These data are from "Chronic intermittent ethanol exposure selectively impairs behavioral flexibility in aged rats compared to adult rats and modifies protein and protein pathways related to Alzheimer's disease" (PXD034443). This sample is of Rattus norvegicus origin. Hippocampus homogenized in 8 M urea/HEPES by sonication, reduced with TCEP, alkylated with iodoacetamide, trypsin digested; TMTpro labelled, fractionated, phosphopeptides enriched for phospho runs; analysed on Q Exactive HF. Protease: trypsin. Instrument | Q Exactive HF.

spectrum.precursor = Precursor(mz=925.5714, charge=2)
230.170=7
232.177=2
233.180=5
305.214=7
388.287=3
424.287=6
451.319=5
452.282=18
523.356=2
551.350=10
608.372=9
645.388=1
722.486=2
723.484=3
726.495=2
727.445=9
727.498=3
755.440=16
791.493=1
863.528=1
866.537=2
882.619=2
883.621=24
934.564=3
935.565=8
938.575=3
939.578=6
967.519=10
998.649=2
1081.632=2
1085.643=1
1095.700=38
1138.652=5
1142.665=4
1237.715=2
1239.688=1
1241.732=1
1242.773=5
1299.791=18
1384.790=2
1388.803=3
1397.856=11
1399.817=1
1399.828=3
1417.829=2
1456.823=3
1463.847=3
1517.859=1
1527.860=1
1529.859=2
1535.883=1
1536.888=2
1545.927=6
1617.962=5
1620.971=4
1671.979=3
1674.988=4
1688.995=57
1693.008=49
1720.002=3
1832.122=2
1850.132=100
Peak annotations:
ion	m/z
y1	451.319
y2	883.621
y3	998.649
y4	1095.700
y5	1242.773
y6	1299.791
b1	452.282
b2	551.350
b3	608.372
b4	755.440
b6	967.519
b7	1399.828
a1	424.287
a2	523.356
a4	727.445
precursor	1850.132
internal PDK[TMTpro]	645.388
cleaved tag	305.214
Proposed peptide: [TMTpro]-FVGFPDK[TMTpro]K[TMTpro] (confidence 0.99)
Modifications: a TMTpro tag on the N-terminus, a TMTpro tag on K7 and a TMTpro tag on K8; Precursor mass error: -0.1 ppm; Matched intensity: 55%; Bonds covered: 7 of 7; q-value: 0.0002; Source protein: Hyaluronan and proteoglycan link protein 1 (Hapln1, P03994); Location: 334-341; Protein's organism: Rattus norvegicus; Measured neutral mass: 1849.128 Da; Residues whose order the peaks leave open: none